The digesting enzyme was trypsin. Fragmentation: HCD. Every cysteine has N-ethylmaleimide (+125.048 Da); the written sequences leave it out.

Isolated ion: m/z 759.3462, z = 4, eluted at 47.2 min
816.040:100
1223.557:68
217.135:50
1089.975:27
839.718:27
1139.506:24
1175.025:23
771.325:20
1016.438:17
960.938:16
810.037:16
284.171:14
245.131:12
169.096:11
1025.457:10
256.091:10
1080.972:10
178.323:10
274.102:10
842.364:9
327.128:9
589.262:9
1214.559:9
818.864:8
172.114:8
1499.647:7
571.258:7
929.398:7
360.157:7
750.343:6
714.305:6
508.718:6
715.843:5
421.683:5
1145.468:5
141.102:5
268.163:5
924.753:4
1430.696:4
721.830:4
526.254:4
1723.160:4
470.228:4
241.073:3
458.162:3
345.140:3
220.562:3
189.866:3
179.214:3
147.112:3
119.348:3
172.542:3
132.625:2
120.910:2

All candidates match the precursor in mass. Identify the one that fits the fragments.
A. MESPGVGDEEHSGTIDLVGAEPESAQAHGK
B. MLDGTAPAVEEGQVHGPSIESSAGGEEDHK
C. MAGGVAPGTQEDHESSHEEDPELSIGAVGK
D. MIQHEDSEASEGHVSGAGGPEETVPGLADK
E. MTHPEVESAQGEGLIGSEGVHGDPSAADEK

B.

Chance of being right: 99%
Fragment annotation: [(141.102, "AP-CO internal"), (147.112, "y1+"), (169.096, "AP internal"), (217.135, "a2+"), (245.131, "b2+"), (256.091, "DGT-H2O internal"), (268.163, "PAV internal"), (274.102, "DGT internal"), (284.171, "y2+"), (345.140, "DGTA internal"), (360.157, "b3+"), (421.683, "y8++"), (508.718, "y10++"), (571.258, "b6-H2O+"), (589.262, "b6+"), (714.305, "y6+"), (721.830, "y14++"), (750.343, "y15++"), (771.325, "y7+"), (816.040, "y24+++"), (818.864, "y16++"), (839.718, "y25+++"), (842.364, "y8+"), (929.398, "y9+"), (960.938, "y19++"), (1016.438, "y10+"), (1025.457, "y20++"), (1080.972, "y21-H2O++"), (1089.975, "y21++"), (1139.506, "y22++"), (1145.468, "y11+"), (1175.025, "y23++"), (1214.559, "y24-H2O++"), (1223.557, "y24++"), (1499.647, "y15+")]